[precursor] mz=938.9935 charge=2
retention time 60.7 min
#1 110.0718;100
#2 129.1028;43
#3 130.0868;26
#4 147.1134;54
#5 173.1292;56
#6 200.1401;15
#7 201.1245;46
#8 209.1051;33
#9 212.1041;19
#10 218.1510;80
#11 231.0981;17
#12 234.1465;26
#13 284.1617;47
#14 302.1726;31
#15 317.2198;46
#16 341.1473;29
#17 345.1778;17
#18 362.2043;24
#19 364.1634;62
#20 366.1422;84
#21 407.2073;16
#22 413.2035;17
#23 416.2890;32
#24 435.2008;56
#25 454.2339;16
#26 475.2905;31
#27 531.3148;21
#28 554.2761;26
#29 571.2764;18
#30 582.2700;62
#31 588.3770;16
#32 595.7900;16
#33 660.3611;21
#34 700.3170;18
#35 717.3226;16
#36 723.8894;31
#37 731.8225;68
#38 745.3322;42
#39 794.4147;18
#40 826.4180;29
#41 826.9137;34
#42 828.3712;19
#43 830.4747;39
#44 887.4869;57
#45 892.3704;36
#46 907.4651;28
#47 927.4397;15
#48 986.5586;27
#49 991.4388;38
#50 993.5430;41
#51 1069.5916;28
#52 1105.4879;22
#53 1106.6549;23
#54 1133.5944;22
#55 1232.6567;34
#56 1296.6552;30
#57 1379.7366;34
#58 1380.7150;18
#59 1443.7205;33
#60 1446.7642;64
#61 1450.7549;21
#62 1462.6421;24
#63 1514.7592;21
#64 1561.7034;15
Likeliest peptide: SLTEPNELYNQIIQSK
Reliability: 0.99
Mods: none | Formula: C82H133N21O29 | Mass error: +7.8 ppm | Matched intensity: 30% | Cleavages seen: 10 of 15 | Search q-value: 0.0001 | Protein match: RNA-binding protein RMD9, mitochondrial (RMD9, P53140) | Order taken from the database: S1-L2, P5-L8, N10-Q11
Peak identities: 1446.7642 y12; 173.1292 a2; 147.1134 y1; 284.1617 b3-H2O; 201.1245 b2; 129.1028 y1-H2O; 993.5430 y8; 830.4747 y7; 302.1726 b3; 475.2905 y4; 723.8894 y12++; 341.1473 int(EPN); 130.0868 y1-NH3; 234.1465 y2; 362.2043 y3; 413.2035 b4-H2O; 345.1778 y3-NH3; 588.3770 y5; 454.2339 int(PNEL)

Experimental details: This sample is of Saccharomyces cerevisiae origin. The sample: material: mitochondria; genotype: fmp40 deletion; method: Orbitrap Exploris 480, DDA positive mode. The protein sample was treated with trypsin for digestion. MS/MS fragmentation: HCD.